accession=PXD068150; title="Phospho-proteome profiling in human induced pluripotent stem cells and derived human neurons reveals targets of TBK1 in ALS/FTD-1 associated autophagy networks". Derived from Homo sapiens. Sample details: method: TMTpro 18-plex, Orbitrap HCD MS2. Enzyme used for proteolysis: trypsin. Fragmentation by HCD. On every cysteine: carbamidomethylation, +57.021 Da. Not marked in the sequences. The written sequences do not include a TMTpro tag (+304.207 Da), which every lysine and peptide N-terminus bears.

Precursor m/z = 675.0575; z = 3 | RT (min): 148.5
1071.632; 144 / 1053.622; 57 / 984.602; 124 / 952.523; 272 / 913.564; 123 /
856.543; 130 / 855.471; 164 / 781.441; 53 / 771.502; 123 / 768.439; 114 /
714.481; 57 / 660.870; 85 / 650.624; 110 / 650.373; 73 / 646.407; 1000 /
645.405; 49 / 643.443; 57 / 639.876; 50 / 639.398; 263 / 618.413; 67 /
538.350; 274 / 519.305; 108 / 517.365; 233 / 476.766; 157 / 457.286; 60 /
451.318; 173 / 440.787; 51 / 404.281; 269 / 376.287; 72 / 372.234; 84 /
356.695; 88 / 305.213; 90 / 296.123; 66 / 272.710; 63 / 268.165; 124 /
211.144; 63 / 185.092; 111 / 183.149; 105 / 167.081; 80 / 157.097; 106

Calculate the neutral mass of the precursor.
The calculation (m/z − 1.00728) × 3 returns 2022.151 Da.

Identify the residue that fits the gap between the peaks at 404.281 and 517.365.
The observed gap, 113.084, agrees with the residue mass of leucine or isoleucine (L/I), 113.084.

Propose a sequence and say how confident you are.
VLEPLGASPSETSK (99%)

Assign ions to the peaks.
{"451.318": "y1", "538.350": "y2", "639.398": "y3", "768.439": "y4", "855.471": "y5", "952.523": "y6", "476.766": "y6++", "404.281": "b1", "517.365": "b2", "646.407": "b3", "856.543": "b5", "913.564": "b6", "984.602": "b7", "1071.632": "b8", "1053.622": "b8-H2O", "376.287": "a1", "618.413": "a3", "157.097": "int SP-CO", "167.081": "int SP-H2O", "183.149": "int PL-CO", "185.092": "int SP", "211.144": "int PL", "268.165": "int PLG", "305.213": "tag ion"}